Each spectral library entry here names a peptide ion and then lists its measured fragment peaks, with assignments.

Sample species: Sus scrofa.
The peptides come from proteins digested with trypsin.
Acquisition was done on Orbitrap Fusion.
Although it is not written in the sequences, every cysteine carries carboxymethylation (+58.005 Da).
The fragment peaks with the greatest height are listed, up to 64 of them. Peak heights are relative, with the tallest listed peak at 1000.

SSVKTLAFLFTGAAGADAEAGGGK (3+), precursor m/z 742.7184
- 159.076[26] <int(TG)>
- 173.497[226]
- 173.507[47]
- 230.112[50] <int(TGA)>
- 231.113[41] <int(FT-H2O)>
- 233.164[28]
- 249.123[33] <int(FT)>
- 256.128[27] <b3-H2O>
- 261.156[66] <y3>
- 288.134[47]
- 315.131[25] <int(AGAD)>
- 318.177[117] <y4>
- 344.196[43]
- 389.214[155] <y5>
- 414.271[22] <int(KTLA)>
- 417.739[28] <b8²⁺>
- 452.212[27] <y11²⁺>
- 460.285[22]
- 474.281[103] <b9²⁺>
- 518.258[63] <y6>
- 547.816[44] <b10²⁺>
- 561.333[47]
- 566.368[44]
- 589.313[148]
- 589.837[86]
- 598.344[76] <b11²⁺>
- 604.344[25]
- 616.369[23] <b6>
- 617.844[174] <b12-H2O²⁺>
- 626.850[26] <b12²⁺>
- 627.352[36] <b12²⁺ M+1>
- 631.798[22]
- 653.362[33] <b13-H2O²⁺>
- 653.864[43] <b13-H2O²⁺ M+1>
- 662.372[31] <b13²⁺>
- 674.423[69]
- 687.404[103] <b7>
- 704.321[241] <y8>
- 736.712[40] <p-H2O³⁺>
- 737.375[32]
- 773.498[25]
- 775.358[213] <y9>
- 814.370[25] <y10-H2O>
- 816.458[32] <b8-H2O>
- 821.490[28]
- 832.380[1000] <y10>
- 834.469[369] <b8>
- 871.446[32]
- 888.481[31]
- 903.417[474] <y11>
- 920.562[25]
- 929.545[61] <b9-H2O>
- 947.556[487] <b9>
- 973.573[21]
- 974.455[161] <y12>
- 995.461[27]
- 1031.474[339] <y13>
- 1076.615[20] <b10-H2O>
- 1094.623[106] <b10>
- 1132.521[152] <y14>
- 1134.554[34]
- 1177.664[27] <b11-H2O>
- 1279.589[36] <y15>
- 1280.598[45] <y15 M+1>
Estimated probability: 99%